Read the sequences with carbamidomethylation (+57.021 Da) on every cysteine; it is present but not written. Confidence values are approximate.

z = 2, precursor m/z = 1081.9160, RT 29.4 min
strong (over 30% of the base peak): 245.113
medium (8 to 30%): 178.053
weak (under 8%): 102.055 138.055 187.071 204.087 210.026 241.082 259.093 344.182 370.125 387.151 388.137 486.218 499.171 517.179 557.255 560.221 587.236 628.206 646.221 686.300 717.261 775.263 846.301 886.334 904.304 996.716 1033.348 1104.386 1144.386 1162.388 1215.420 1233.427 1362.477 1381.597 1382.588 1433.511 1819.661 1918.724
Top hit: EEEEEEEEEAEAGEEAVPE - firm, 99%
PTMs: none
Elemental formula: C86H127N19O46
Intensity explained: 81%
Protein: Chromogranin-A (CHGA, P10645)
Observed mass: 2161.817 Da
Cleavage: one end was not made by the enzyme
Residues whose order the peaks leave open: G13-A16, P18-E19
Assigned peaks: 245.113 y2, 344.182 y3, 259.093 b2, 388.137 b3, 517.179 b4, 646.221 b5, 775.263 b6, 904.304 b7, 1033.348 b8, 1162.388 b9, 1233.427 b10, 1362.477 b11, 1433.511 b12, 1819.661 b16, 1918.724 b17, 241.082 b2-H2O, 370.125 b3-H2O, 499.171 b4-H2O, 628.206 b5-H2O, 1144.386 b9-H2O, 1215.420 b10-H2O, 102.055 a1, 187.071 int GE, 387.151 int EAGE

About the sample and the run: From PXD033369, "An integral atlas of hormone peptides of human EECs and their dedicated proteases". Sample source (organism): Homo sapiens. Recorded for this sample: genotype: wild type. The proteins underwent trypsin digestion. Which instrument? Orbitrap Exploris 480.